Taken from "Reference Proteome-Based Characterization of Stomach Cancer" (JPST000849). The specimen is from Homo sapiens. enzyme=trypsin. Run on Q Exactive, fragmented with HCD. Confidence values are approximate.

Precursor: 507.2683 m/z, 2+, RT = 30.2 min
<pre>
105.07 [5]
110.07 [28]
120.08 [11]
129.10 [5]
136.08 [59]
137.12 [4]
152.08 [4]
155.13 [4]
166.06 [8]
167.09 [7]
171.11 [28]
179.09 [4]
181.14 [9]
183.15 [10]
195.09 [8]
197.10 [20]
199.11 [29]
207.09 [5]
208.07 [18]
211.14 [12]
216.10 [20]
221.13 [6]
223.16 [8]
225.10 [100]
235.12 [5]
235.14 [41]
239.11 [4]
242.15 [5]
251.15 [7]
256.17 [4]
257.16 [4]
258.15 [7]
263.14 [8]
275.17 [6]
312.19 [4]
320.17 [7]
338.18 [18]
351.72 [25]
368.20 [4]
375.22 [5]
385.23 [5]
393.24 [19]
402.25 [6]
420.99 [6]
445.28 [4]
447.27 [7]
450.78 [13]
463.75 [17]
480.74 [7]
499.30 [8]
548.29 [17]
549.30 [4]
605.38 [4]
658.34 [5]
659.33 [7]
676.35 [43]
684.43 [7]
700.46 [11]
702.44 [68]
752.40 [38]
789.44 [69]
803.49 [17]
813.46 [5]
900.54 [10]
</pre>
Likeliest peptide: SHLQYFGR(+6), probability 0.99
Modified residues: a heavy SILAC label on R8 | Molecular formula: C40[13C]6H66N14O12 | Calculated mass: 1012.5186 Da | Protein match: Integrin alpha-2 (ITGA2, P17301) | Position in protein: 613-620 | Precursor neutral mass: 1012.522 Da
Peak labels:
y1: 181.14
y3: 385.23
y4: 548.29
y5: 676.35
y6: 789.44
y7++: 463.75
b2: 225.10
b3: 338.18
y2-NH3: 221.13
y3-NH3: 368.20
y5-NH3: 659.33
b2-H2O: 207.09
b3-H2O: 320.17
a2: 197.10
int(HL-CO): 223.16
int(LQ): 242.15
int(HL): 251.15
imm. H: 110.07
imm. F: 120.08
imm. Y: 136.08